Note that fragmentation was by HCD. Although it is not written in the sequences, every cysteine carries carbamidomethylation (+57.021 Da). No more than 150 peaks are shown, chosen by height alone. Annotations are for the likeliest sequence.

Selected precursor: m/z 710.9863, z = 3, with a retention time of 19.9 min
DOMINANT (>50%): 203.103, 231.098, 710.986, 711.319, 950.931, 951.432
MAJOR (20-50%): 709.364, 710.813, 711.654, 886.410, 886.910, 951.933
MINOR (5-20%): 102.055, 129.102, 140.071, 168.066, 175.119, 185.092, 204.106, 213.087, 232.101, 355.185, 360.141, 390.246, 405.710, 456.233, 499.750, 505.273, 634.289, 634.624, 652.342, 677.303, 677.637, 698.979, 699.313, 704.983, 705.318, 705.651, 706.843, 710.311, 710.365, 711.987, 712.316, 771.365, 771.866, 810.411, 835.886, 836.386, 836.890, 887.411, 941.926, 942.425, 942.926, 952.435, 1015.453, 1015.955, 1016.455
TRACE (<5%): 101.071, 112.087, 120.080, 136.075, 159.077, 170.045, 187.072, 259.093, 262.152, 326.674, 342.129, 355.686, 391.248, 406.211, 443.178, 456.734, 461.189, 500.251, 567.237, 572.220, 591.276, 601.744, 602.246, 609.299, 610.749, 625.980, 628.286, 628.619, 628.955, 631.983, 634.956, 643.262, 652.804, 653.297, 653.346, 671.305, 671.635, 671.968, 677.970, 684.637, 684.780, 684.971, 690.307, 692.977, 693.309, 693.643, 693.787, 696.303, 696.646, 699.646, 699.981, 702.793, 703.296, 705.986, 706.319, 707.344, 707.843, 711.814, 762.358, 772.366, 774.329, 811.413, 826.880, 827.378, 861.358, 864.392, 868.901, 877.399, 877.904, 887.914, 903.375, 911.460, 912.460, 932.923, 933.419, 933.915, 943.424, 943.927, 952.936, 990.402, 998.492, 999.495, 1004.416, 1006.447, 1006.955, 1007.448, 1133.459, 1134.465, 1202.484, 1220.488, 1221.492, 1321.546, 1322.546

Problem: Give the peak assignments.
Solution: y1 at 175.119, y2 at 262.152, y3 at 390.246, y4 at 505.273, y5 at 652.342, y5(2+) at 326.674, y6 at 709.364, y6(2+) at 355.185, y7 at 810.411, y7(2+) at 405.710, y8 at 911.460, y8(2+) at 456.233, y9 at 998.492, y9(2+) at 499.750, y12(2+) at 706.843, y13(2+) at 771.365, y14(2+) at 835.886, y15(2+) at 886.410, y15(3+) at 591.276, y16(2+) at 950.931, y16(3+) at 634.289, y17(2+) at 1015.453, y17(3+) at 677.303, b2 at 231.098, b3 at 360.141, b4 at 461.189, b8 at 1004.416, b9 at 1133.459, b9(2+) at 567.237, b10 at 1220.488, b10(2+) at 610.749, b11 at 1321.546, y13-H2O(2+) at 762.358, y14-H2O(2+) at 826.880, y14-NH3(2+) at 827.378, y15-H2O(2+) at 877.399, y15-NH3(2+) at 877.904, y16-H2O(2+) at 941.926, y17-H2O(2+) at 1006.447, b2-H2O at 213.087, b3-H2O at 342.129, b4-H2O at 443.178, b5-H2O at 572.220, b10-H2O at 1202.484, b10-H2O(2+) at 601.744, b12-H2O(2+) at 702.793, a2 at 203.103, parent-H2O(3+) at 704.983, parent(3+) at 710.986, internal-TG at 159.077, internal-EE at 259.093, Imm-E at 102.055, Imm-R-NH3 at 112.087, Imm-F at 120.080, a2+i at 204.106, b2+i at 232.101, y6(2+)+i at 355.686, y3+i at 391.248, y7(2+)+i at 406.211, y8(2+)+i at 456.734, y9(2+)+i at 500.251, b10-H2O(2+)+i at 602.246, y16(3+)+i at 634.624, y16(3+)+2i at 634.956, y5+i at 653.346, y17(3+)+i at 677.637, y17(3+)+2i at 677.970, b12-H2O(2+)+i at 703.296, parent-H2O(3+)+i at 705.318, parent-H2O(3+)+2i at 705.651, parent-H2O(3+)+3i at 705.986, y12(2+)+i at 707.344, y12(2+)+2i at 707.843, y6+i at 710.365, parent(3+)+i at 711.319, parent(3+)+2i at 711.654, parent(3+)+3i at 711.987, y13(2+)+i at 771.866, y13(2+)+2i at 772.366, y7+i at 811.413, y14(2+)+i at 836.386, y14(2+)+2i at 836.890, y15(2+)+i at 886.910, y15(2+)+2i at 887.411, y15(2+)+3i at 887.914, y8+i at 912.460, y16-H2O(2+)+i at 942.425, y16-H2O(2+)+2i at 942.926, y16-H2O(2+)+3i at 943.424, y16(2+)+i at 951.432, y16(2+)+2i at 951.933, y16(2+)+3i at 952.435, y9+i at 999.495, y17-H2O(2+)+i at 1006.955, y17-H2O(2+)+2i at 1007.448, y17(2+)+i at 1015.955, y17(2+)+2i at 1016.455, b9+i at 1134.465, b10+i at 1221.492, b11+i at 1322.546

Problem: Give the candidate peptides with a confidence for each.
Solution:
#1 TEETEEREESTTGFDKSR (near certain)